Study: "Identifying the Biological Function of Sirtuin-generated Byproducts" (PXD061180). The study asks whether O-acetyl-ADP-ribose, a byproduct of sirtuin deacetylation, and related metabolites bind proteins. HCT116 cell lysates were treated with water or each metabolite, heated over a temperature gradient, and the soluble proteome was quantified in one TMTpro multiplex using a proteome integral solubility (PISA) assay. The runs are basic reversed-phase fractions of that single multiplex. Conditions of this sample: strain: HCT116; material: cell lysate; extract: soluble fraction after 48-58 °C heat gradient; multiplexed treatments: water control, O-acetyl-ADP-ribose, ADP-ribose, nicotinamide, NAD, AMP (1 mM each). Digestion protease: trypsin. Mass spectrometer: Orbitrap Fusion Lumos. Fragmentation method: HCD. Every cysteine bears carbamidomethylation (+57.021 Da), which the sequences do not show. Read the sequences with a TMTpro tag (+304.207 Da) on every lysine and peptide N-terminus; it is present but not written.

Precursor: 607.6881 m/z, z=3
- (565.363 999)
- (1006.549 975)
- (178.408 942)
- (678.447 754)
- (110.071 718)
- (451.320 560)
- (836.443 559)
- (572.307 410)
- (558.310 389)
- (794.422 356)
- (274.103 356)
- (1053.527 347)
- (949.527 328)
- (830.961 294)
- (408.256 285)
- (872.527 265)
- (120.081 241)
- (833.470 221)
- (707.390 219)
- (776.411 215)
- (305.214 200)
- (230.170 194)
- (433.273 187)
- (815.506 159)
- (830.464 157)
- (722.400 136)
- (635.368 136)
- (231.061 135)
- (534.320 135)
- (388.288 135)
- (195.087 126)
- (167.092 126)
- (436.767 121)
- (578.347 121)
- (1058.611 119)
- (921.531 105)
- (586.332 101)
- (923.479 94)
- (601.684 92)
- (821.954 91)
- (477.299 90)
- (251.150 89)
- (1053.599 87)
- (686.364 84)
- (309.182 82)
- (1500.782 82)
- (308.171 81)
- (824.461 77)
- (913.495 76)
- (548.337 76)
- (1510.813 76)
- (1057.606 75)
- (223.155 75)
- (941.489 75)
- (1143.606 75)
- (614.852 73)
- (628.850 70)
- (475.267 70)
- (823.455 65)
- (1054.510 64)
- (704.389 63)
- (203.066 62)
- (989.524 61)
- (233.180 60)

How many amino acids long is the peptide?
It has 11 residues.

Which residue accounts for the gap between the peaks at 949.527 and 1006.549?
Between the peaks lies a gap of 57.022, matching glycine (G), for which the residue mass is 57.021.

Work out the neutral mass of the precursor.
That works out to 1820.042 Da: (m/z − 1.00728) × 3.

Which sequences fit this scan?
1. QTTSNLGHLNK: near certain, 99%

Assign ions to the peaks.
imm(H) at 110.071; int GH-CO at 167.092; int GH at 195.087; int HL-CO at 223.155; int HL at 251.150; cleaved tag at 305.214; int LGH at 308.171; y4++ at 408.256; b1 at 433.273; y5++ at 436.767; y1 at 451.320; b2 at 534.320; y2-NH3 at 548.337; y2 at 565.363; b8++ at 572.307; parent-H2O+++ at 601.684; b9++ at 628.850; b3 at 635.368; y3 at 678.447; b4-H2O at 704.389; b4 at 722.400; y4 at 815.506; b5 at 836.443; y5 at 872.527; a6 at 921.531; b6 at 949.527; b7-NH3 at 989.524; b7 at 1006.549; b8 at 1143.606